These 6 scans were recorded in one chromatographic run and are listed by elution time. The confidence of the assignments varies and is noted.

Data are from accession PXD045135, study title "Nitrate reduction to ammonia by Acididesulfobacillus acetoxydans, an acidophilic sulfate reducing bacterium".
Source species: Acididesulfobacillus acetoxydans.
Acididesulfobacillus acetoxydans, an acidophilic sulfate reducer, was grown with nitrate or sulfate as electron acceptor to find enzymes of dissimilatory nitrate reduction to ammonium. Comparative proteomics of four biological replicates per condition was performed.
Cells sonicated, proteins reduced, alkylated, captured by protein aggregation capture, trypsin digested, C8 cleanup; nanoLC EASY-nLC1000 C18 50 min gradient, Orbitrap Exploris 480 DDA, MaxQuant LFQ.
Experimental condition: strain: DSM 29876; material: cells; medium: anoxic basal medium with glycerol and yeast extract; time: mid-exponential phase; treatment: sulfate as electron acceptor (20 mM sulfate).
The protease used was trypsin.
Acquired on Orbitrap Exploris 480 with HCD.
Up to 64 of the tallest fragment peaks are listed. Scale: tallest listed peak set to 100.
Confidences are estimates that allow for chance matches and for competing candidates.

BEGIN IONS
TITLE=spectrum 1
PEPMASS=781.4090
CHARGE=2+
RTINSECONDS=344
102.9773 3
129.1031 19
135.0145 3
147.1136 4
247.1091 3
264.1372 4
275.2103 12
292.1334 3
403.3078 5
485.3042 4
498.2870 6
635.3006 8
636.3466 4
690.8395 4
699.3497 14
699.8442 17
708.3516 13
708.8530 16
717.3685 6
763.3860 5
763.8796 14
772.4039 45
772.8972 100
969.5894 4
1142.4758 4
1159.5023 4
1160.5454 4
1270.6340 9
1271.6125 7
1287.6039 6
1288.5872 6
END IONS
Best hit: DFEKYYQNAKKK
Certainty: 90%
Monoisotopic mass: 1560.7936 Da; Backbone bonds with an ion: 3 of 11; Measured neutral mass: 1560.803 Da
Peak labels:
772.8972 → prec-NH3++
772.4039 → prec-H2O++
129.1031 → y1-H2O
699.8442 → b11-NH3++
708.8530 → b11++ 13C
699.3497 → b11-H2O++
708.3516 → b11++
275.2103 → y2
635.3006 → b10-H2O++
1287.6039 → b10
403.3078 → y3
1159.5023 → b9
1142.4758 → b9-NH3
147.1136 → y1

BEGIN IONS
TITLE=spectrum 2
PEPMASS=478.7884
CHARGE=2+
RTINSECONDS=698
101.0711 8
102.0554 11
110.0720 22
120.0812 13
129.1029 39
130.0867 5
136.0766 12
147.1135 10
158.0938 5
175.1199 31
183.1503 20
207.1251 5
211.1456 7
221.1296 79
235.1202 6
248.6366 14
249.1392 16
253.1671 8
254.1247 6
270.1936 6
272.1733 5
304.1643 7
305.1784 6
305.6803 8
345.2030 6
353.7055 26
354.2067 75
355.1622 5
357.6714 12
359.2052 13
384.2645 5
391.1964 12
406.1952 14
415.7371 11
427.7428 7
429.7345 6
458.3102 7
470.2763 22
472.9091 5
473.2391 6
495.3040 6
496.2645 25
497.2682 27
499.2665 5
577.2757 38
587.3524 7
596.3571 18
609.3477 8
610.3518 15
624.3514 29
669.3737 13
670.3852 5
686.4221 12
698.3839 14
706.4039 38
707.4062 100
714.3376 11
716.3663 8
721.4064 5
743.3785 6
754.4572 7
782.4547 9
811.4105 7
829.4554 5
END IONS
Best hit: NRVEGLIR
Certainty: 90%
Monoisotopic mass: 955.5563 Da; Backbone bonds with an ion: 5 of 7; Measured neutral mass: 955.562 Da
Peak labels:
175.1199 → y1
470.2763 → prec-NH3++
669.3737 → b6
686.4221 → y6
102.0554 → immonium E
782.4547 → b7
587.3524 → y5
754.4572 → a7
458.3102 → y4
254.1247 → b2-NH3
158.0938 → y1-NH3
499.2665 → b4
384.2645 → y3-NH3
Likely interfering peptide: LRPQEPHWSER (3+, m/z 478.91): b2 270.1936, y2 304.1643, y3 391.1964, b4 495.3040, y4 577.2757, b5 624.3514, y5 714.3376, b6 721.4064

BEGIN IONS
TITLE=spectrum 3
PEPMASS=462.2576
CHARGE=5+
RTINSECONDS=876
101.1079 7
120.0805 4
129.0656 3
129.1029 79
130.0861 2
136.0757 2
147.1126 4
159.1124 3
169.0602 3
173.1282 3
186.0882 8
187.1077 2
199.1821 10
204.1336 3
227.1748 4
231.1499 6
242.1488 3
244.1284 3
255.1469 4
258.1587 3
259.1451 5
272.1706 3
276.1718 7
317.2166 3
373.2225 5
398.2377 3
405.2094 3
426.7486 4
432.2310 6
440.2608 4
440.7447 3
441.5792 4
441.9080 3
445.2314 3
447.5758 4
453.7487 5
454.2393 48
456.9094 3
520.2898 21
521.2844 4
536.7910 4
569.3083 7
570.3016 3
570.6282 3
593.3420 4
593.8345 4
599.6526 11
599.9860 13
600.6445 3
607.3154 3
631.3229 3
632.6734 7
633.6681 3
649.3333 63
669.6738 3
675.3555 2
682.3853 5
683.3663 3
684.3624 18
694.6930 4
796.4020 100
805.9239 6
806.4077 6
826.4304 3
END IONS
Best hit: LLGQVSVDKPSSDRPPKAPGMK
Certainty: 90%
Monoisotopic mass: 2306.2417 Da; Backbone bonds with an ion: 9 of 21; Measured neutral mass: 2306.252 Da
Peak labels:
129.1029 → y1-H2O
684.3624 → y13++
599.9860 → y17+++ 13C
599.6526 → y17+++
199.1821 → a2
632.6734 → y18+++
101.1079 → immonium K
432.2310 → y4
805.9239 → y15++
147.1126 → y1
227.1748 → b2
570.6282 → y16+++
675.3555 → y19+++
130.0861 → y1-NH3
Likely interfering peptide: AGLLHDIGK (2+, m/z 462.27): b2 129.0656, y2 204.1336, b3 242.1488, y3 317.2166, y5 569.3083, y6 682.3853

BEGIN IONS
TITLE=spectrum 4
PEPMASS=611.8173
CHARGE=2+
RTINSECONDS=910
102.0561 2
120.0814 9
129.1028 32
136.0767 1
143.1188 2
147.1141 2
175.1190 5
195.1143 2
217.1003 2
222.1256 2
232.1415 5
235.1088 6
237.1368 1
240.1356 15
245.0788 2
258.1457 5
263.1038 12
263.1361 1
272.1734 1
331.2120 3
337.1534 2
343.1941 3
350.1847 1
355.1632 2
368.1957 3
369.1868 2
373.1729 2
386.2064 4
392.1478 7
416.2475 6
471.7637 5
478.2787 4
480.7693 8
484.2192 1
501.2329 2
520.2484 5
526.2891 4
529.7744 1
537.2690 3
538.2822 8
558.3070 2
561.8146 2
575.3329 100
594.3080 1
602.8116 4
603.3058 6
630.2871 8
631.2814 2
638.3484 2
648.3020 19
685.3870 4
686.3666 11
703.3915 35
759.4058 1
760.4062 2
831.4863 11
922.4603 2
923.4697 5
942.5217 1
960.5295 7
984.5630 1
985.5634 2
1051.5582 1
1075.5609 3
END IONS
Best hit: FDEKQPFVGR
Certainty: 99%
Monoisotopic mass: 1221.6142 Da; Backbone bonds with an ion: 9 of 9; Measured neutral mass: 1221.620 Da
Peak labels:
575.3329 → y5
703.3915 → y6
648.3020 → b5
240.1356 → int EK-H2O
263.1038 → b2
686.3666 → y6-NH3
831.4863 → y7
120.0814 → immonium F
480.7693 → y8++
630.2871 → b5-H2O
538.2822 → y9++
392.1478 → b3
960.5295 → y8
603.3058 → prec-NH3++
416.2475 → y7++
235.1088 → a2
232.1415 → y2
258.1457 → int EK
520.2484 → b4
471.7637 → y8-H2O++
175.1190 → y1
386.2064 → int EKQ
602.8116 → prec-H2O++
478.2787 → y4
331.2120 → y3
368.1957 → int EKQ-H2O
1075.5609 → y9
501.2329 → int DEKQ
355.1632 → int DEK-H2O
631.2814 → b5-NH3
373.1729 → int DEK
558.3070 → y5-NH3
102.0561 → immonium E
245.0788 → int DE
942.5217 → y8-H2O
529.7744 → y9-NH3++

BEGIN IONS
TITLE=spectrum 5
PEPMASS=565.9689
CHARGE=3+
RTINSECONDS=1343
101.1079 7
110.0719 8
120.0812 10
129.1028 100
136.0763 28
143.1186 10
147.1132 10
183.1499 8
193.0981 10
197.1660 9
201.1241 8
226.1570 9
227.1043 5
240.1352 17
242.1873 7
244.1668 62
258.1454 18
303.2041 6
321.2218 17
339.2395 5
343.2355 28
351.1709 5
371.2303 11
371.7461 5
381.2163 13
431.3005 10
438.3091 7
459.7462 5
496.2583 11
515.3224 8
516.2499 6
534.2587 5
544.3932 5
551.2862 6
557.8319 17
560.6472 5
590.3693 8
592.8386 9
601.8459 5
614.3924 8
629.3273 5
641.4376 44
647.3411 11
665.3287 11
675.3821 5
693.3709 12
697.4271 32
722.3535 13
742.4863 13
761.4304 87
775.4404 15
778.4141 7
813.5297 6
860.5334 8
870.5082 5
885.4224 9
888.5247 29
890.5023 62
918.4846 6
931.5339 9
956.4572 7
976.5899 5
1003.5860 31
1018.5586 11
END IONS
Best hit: VADLHEIPQGAYNIR
Certainty: 60%
Measured neutral mass: 1694.885 Da
Peak labels:
136.0763 → immonium Y
258.1454 → a3
381.2163 → b4-H2O
693.3709 → y6
665.3287 → b6
143.1186 → a2
110.0719 → immonium H
778.4141 → b7
918.4846 → y8
459.7462 → y8++
Likely interfering peptide: GYKFPEYATPIKVGK (3+, m/z 566.65): y1 147.1132, y3 303.2041, y4 431.3005, b4 496.2583, y6 641.4376, b6 722.3535, y7 742.4863, y8 813.5297, b7 885.4224, b8 956.4572, y9 976.5899

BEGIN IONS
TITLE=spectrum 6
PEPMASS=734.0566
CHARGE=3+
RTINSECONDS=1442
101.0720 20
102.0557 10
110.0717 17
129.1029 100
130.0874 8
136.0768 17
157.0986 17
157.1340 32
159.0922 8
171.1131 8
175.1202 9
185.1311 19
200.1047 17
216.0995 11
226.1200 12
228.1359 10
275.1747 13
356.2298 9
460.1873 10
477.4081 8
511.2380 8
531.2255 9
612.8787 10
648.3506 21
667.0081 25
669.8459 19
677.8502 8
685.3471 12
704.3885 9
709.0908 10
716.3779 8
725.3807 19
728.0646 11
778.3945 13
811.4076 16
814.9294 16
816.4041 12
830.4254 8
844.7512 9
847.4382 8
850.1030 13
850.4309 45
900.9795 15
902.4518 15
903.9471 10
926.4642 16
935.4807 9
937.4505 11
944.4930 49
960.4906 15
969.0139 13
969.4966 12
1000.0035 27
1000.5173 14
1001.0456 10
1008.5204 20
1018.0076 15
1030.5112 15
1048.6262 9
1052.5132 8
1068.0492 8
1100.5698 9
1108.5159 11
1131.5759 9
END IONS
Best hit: ALQSTAGIFKEKDYPGFATR
Certainty: 90%
Monoisotopic mass: 2199.1324 Da; Backbone bonds with an ion: 7 of 19; Measured neutral mass: 2199.148 Da
Peak labels:
944.4930 → y17++
157.1340 → a2
1000.0035 → y18-NH3++
648.3506 → y6
101.0720 → immonium Q
1008.5204 → y18++
185.1311 → b2
725.3807 → b8-NH3
136.0768 → immonium Y
814.9294 → y14++
811.4076 → y7
900.9795 → y16++
728.0646 → prec-H2O+++
102.0557 → immonium E
175.1202 → y1
935.4807 → y17-H2O++